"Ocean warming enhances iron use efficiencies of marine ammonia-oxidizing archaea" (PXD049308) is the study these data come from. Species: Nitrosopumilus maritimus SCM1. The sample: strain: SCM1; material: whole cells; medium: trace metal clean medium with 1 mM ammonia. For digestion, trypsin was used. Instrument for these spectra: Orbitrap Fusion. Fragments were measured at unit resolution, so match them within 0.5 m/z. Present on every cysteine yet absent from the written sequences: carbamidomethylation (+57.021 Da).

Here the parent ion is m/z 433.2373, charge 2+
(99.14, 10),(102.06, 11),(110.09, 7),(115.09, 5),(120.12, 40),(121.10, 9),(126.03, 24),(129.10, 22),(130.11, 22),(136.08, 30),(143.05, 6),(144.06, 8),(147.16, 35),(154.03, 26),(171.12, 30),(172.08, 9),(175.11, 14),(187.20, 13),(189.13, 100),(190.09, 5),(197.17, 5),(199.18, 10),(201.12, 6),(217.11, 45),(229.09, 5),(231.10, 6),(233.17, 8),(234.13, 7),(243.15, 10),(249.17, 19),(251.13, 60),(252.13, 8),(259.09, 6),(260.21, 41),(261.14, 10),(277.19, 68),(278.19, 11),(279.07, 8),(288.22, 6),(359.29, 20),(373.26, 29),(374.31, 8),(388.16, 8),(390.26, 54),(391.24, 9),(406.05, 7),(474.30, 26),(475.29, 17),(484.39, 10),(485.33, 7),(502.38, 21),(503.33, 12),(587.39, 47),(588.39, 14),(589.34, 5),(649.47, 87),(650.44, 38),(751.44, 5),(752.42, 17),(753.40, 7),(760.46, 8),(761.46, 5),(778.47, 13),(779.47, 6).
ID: SEFELLK
Confidence: almost certain, 99%
Precursor mass error: +0.9 ppm; Intensity explained: 41%; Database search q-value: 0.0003; Source protein: histidine kinase (Nmar_1299, A9A1L6); Location: 432-438; Taxon: Nitrosopumilus maritimus; Observed mass: 864.460 Da; Order taken from the database: none
Fragment matches: y1+ +K = 147.16 | y2+ +L = 260.21 | y3+ +L = 373.26 | y4+ +E = 502.38 | y5+ +F = 649.47 | y6+ +E = 778.47 | b2+ +SE = 217.11 | y1-H2O+ = 129.10 | y4-H2O+ = 484.39 | y6-H2O+ = 760.46 | b2-H2O+ = 199.18 | a2+ = 189.13 | imm. F = 120.12 | y3+ iso1 = 374.31 | y5+ iso1 = 650.44 | y6+ iso1 = 779.47